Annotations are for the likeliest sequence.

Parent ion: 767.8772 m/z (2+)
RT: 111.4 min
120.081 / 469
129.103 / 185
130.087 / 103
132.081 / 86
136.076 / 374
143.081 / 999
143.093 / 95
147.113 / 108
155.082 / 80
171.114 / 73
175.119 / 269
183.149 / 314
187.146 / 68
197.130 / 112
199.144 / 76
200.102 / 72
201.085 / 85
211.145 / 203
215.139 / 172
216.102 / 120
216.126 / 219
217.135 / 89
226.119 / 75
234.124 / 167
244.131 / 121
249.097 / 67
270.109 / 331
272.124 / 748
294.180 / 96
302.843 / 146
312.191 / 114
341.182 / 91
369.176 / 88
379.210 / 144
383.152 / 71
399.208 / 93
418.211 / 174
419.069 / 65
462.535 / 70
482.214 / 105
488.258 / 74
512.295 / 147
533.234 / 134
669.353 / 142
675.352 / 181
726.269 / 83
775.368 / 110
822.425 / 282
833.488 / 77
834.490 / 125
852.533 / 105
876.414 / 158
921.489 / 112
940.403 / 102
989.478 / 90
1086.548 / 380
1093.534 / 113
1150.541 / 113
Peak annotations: 147.113 -> y1; 482.214 -> y4; 726.269 -> y6; 940.403 -> y8; 1150.541 -> y10; 143.081 -> b2; 272.124 -> b3; 129.103 -> y1-H2O; 130.087 -> y1-NH3; 418.211 -> y4-CH4SO; 533.234 -> y5-CH4SO; 775.368 -> y7-CH4SO; 876.414 -> y8-CH4SO; 1086.548 -> y10-CH4SO; 244.131 -> a3; 294.180 -> internal-PLT-H2O; 312.191 -> internal-PLT
Peptide call: AAELPLTLEDM(ox)GMK
How sure: 55%
Alternative assignments: AAELPLTLEDMGM(ox)K (confidence 45%)
The peaks do not settle the modification site.
Species: Proteus mirabilis

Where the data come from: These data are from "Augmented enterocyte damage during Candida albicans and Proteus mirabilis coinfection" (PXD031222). Species listed for the study: Candida albicans and Proteus mirabilis HI4320. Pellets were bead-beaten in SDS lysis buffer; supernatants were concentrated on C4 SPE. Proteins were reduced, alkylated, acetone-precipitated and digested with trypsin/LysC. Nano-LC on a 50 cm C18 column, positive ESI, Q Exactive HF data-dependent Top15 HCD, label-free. Recorded for this sample: strain: HI4320; medium: KBM cell culture medium; treatment: none (unconditioned medium); time: 5 h. Proteins were subjected to digestion with trypsin. The measurements were made on Q Exactive HF.